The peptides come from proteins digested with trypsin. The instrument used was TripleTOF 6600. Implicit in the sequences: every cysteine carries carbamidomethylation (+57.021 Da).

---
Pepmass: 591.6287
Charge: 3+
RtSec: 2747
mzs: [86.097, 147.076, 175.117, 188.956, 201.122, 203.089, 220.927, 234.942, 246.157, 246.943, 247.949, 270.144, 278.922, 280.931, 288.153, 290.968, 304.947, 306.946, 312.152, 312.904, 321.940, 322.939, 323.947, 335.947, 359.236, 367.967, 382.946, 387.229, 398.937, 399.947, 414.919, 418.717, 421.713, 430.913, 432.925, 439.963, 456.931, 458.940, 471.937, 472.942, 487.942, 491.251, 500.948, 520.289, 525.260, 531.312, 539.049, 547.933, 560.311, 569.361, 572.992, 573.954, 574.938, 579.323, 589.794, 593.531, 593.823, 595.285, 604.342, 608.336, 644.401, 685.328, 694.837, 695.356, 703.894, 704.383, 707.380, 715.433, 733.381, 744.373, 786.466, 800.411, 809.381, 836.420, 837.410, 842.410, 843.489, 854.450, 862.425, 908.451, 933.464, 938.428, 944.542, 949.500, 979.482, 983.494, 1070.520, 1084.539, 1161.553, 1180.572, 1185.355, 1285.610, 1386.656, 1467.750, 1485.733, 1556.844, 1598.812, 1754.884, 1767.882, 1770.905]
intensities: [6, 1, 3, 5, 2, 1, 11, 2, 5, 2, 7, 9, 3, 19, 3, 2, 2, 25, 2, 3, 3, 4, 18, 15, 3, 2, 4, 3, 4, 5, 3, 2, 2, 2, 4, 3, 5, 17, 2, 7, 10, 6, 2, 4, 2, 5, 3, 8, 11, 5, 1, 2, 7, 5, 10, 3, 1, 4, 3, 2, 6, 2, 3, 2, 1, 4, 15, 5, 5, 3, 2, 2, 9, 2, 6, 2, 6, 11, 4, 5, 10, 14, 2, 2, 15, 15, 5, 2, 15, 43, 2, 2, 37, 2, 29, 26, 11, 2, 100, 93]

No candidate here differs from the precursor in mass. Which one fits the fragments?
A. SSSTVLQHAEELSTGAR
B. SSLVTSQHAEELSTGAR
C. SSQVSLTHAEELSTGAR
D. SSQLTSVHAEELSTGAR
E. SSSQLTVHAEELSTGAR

SSLVTSQHAEELSTGAR, candidate B. Number of matched b and y ions: 10 for A, 15 for B, 10 for C, 10 for D and 10 for E.

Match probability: 99%
Ions assigned: imm L/I (86.10), a(2) (147.08), y(1) (175.12), y(2) (246.16), b(3)-H2O (270.14), b(3) (288.15), b(4) (387.23), y(5) (491.25), y(6) (604.34), b(13)^2 (685.33), y(7) (733.38), y(8) (862.43), y(9) (933.46), y(10) (1070.52), y(11)-H2O (1180.57), y(12) (1285.61), y(13) (1386.66), y(14) (1485.73), y(15) (1598.81)
Probable second peptide in the scan: VTEFFGKEAR (2+), giving b(2) (201.12), y(5) (560.31), y(6) (707.38), y(7) (854.45), y(8) (983.49), y(9) (1084.54)